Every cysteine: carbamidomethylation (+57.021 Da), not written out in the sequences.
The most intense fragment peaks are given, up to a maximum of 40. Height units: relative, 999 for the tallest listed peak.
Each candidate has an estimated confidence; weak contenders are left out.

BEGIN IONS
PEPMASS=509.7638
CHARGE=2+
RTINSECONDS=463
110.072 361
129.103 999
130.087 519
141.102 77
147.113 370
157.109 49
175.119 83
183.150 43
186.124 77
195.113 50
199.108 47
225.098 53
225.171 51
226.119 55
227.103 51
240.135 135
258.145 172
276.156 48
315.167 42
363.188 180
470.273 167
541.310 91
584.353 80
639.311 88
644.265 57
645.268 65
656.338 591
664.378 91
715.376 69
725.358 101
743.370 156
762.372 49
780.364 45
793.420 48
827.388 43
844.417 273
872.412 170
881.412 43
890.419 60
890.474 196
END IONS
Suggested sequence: RLAEADSEK
Chance of being right: 99%
Theoretical neutral mass: 1017.5091 Da
Precursor mass error: +3.9 ppm
Backbone bonds with an ion: 5 of 8
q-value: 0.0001
Observed mass: 1017.513 Da
What each peak is:
m/z 129.10: y_1-18
m/z 130.09: y_1-17
m/z 147.11: y_1
m/z 258.15: y_2-18
m/z 276.16: y_2
m/z 363.19: y_3
m/z 470.27: b_4
m/z 541.31: b_5
m/z 639.31: b_6-17
m/z 656.34: b_6
m/z 715.38: a_7
m/z 725.36: b_7-18
m/z 743.37: b_7
m/z 844.42: a_8
m/z 872.41: b_8

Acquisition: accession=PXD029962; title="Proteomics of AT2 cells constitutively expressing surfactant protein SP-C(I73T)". Species sampled: Mus musculus. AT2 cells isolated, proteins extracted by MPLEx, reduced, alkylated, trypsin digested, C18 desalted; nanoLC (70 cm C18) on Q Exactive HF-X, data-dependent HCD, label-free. Experimental condition: strain: C57BL/6J; material: isolated lung alveolar type 2 cells; genotype: wild type (WT/CreERT). Proteins were digested with trypsin. Frag. method: HCD.